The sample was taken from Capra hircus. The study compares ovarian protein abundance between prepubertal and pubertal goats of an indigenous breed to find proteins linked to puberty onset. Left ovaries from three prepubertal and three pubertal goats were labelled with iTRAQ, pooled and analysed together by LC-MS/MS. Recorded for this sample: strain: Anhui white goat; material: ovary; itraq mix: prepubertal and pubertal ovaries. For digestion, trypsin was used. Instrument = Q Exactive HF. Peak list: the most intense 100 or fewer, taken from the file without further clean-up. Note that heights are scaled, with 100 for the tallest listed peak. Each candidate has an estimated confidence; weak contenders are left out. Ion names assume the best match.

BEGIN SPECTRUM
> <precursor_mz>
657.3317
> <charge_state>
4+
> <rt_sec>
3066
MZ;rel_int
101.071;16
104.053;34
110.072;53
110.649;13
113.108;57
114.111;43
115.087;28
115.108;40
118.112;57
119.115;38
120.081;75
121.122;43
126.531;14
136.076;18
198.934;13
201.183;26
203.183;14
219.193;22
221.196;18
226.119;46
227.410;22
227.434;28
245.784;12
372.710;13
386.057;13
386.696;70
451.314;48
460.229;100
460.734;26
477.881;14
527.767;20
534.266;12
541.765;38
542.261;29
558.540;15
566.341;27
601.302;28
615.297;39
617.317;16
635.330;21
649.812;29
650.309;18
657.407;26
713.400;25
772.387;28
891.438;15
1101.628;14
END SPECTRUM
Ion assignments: y1 +K(+304.21) (451.314), y2 +D (566.341), y3 +F (713.400), b3 +(+304.21)-DQS (635.330), b4 +H (772.387), b4^2 (386.696), b5^2 +F (460.229), b6^2 +Y (541.765), b7^2 +F (615.297), b3-H2O (617.317), b8-H2O^2 (649.812), int PQ (226.119), imm Q (101.071), imm M (104.053), imm H (110.072), imm Y (136.076), reporter ion (113.108), reporter ion (114.111), reporter ion (115.108), reporter ion (118.112), reporter ion (119.115), reporter ion (121.122), b5^2 iso1 (460.734), b8-H2O^2 iso1 (650.309)
Assignment: (+304.21)-DQSHFYFSQMPQIFDK(+304.21)
How sure: high
Chemical formula: C107[13C]14H176N28[15N]2O33S
Theoretical neutral mass: 2625.3147 Da
Mass error: -6.5 ppm
Bonds covered: 8 of 15
Taxon: Capra hircus
Residues whose order the peaks leave open: D1-S3, S8-I13